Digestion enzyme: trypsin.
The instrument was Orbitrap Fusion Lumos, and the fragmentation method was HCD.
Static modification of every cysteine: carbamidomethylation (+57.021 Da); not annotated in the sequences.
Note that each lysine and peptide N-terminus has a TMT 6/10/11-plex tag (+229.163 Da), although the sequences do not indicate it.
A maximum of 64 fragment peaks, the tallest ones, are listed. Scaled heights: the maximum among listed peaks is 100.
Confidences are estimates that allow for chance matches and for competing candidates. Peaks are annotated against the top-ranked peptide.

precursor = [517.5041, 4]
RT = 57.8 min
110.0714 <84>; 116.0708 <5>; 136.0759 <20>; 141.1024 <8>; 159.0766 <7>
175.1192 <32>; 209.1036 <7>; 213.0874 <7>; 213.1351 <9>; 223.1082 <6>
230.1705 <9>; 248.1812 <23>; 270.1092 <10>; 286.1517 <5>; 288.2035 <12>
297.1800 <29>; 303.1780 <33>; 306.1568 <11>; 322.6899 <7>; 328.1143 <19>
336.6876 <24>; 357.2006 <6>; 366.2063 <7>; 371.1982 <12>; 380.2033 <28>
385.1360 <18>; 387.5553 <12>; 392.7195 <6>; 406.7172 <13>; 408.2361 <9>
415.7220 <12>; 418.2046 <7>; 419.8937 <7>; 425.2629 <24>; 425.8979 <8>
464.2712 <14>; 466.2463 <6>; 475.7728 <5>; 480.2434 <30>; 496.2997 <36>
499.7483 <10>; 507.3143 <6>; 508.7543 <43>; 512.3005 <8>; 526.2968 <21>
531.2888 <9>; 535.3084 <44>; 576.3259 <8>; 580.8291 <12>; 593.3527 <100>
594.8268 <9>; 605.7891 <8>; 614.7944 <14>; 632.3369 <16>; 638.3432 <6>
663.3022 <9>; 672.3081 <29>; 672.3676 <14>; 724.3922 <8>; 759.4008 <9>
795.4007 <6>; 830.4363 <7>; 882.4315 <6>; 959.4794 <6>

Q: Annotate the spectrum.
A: {"y1+ +R": 175.1192, "y2+ +I": 288.2035, "y3+ +H": 425.2629, "y3++": 213.1351, "y4+ +A": 496.2997, "y5+ +P": 593.3527, "y5++": 297.1800, "y6+ +M": 724.3922, "b2+ +AY": 464.2712, "b3+ +A": 535.3084, "b4+ +H": 672.3676, "b4++": 336.6876, "b5+ +S": 759.4008, "b5++": 380.2033, "b6+ +A": 830.4363, "b6++": 415.7220, "b7+ +E": 959.4794, "b7++": 480.2434, "b8++ +G": 508.7543, "b10++ +PD": 614.7944, "b11++ +D": 672.3081, "y3-NH3+": 408.2361, "y5-NH3+": 576.3259, "b5-H2O++": 371.1982, "b6-H2O++": 406.7172, "b8-H2O++": 499.7483, "b10-H2O++": 605.7891, "b11-H2O++": 663.3022, "a3+": 507.3143, "int. SA": 159.0766, "int. AH": 209.1036, "int. PD": 213.0874, "int. GPD": 270.1092, "int. PAH": 306.1568, "int. PDD": 328.1143, "int. GPDD": 385.1360, "imm H": 110.0714, "imm Y": 136.0759, "cleaved tag": 230.1705}

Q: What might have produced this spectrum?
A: AYAHSAEGPDDMPAHIR [99%]

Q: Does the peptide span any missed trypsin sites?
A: No.

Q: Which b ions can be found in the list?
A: b2, b3, b4, b5, b6, b7, b8, b10 and b11.